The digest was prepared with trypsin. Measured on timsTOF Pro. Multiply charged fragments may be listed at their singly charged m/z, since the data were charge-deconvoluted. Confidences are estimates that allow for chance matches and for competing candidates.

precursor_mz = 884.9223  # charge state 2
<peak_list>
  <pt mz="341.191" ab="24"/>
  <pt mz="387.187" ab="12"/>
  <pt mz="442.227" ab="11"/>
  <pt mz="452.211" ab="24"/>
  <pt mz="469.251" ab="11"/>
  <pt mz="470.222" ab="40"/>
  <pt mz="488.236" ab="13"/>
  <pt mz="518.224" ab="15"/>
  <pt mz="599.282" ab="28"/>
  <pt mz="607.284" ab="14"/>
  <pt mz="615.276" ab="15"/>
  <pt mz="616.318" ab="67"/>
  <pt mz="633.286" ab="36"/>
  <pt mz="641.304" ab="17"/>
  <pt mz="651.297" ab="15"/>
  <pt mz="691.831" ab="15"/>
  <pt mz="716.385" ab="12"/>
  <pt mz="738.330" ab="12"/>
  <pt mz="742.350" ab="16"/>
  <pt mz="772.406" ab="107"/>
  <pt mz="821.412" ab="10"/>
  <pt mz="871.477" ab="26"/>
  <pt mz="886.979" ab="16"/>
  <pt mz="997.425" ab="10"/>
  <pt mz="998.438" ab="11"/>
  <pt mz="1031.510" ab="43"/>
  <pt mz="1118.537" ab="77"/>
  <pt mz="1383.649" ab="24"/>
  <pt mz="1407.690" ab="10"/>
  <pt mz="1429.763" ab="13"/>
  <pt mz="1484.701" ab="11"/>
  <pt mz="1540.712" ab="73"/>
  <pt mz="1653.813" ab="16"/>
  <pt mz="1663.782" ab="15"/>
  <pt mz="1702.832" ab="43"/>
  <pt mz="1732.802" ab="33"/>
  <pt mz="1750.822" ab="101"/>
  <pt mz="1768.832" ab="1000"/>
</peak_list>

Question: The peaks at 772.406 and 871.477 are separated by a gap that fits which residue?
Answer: A difference of 99.071 is observed; it matches valine (V), residue mass 99.068.

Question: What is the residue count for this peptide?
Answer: It has 16 residues.

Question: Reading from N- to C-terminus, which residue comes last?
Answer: Lysine, written K.

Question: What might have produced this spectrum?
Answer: DLGTTYSC(cam)VGVFQHGK, probability 0.99

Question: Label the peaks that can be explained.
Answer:
p	1768.832
y7	772.406
y10	1118.537
y14	1540.712
y5	616.318
y9	1031.510
b5-H2O	470.222
b6-H2O	633.286
y5-NH3	599.282
y8	871.477
y3	341.191
y11^2	641.304
y13^2	742.350
y15	1653.813
b6	651.297
y12^2	691.831
b5	488.236
b7	738.330
b4	387.187
y4	469.251
b9	997.425

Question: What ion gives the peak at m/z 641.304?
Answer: The peak at m/z 641.304 is assigned to y11^2, which represents the last 11 residues (YSCVGVFQHGK), charge 2+.

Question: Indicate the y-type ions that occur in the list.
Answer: y3, y4, y5, y7, y8, y9, y10, y11, y12, y13, y14 and y15.